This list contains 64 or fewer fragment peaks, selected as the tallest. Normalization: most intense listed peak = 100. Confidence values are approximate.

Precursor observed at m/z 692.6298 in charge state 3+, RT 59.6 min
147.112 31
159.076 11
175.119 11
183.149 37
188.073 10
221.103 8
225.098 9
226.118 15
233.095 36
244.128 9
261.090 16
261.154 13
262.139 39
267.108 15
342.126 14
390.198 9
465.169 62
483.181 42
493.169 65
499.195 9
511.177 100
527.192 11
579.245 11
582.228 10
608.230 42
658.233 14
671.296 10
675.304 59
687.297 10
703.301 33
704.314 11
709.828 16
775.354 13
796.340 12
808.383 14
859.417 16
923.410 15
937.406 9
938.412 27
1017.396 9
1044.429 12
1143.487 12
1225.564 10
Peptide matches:
1. MEEHMSTLGHDM(+15.99)SALQDK | probable, 90%
Modified residues: oxidation on M12; Precursor error: -4.0 ppm; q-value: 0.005; Protein's organism: Saccharomyces cerevisiae; Neutral mass: 2074.868 Da
Fragment ions:
147.112 31 y1
159.076 11 n/a
175.119 11 n/a
183.149 37 n/a
188.073 10 n/a
221.103 8 n/a
225.098 9 n/a
226.118 15 n/a
233.095 36 a2
244.128 9 y2-H2O
261.090 16 b2
261.154 13 n/a
262.139 39 y2
267.108 15 n/a
342.126 14 n/a
390.198 9 y3
465.169 62 n/a
483.181 42 n/a
493.169 65 n/a
499.195 9 a4
511.177 100 n/a
527.192 11 b4
579.245 11 n/a
582.228 10 n/a
608.230 42 n/a
658.233 14 b5
671.296 10 precursor-CH4SO+++
675.304 59 n/a
687.297 10 n/a
703.301 33 n/a
704.314 11 n/a
709.828 16 y13++
775.354 13 y14++
796.340 12 n/a
808.383 14 y7
859.417 16 y8-CH4SO
923.410 15 y8
937.406 9 n/a
938.412 27 n/a
1017.396 9 n/a
1044.429 12 n/a
1143.487 12 n/a
1225.564 10 n/a

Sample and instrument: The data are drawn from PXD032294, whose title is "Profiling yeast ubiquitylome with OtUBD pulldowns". The sample was taken from Saccharomyces cerevisiae. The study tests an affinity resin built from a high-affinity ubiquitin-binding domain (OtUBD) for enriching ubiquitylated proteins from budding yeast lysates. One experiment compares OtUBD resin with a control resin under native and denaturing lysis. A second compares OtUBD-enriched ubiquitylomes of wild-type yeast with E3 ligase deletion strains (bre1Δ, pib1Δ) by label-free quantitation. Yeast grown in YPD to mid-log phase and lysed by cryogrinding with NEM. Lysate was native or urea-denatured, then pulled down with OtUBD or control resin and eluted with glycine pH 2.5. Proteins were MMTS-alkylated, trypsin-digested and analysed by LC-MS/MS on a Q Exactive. Digest: trypsin. The data come from Q Exactive.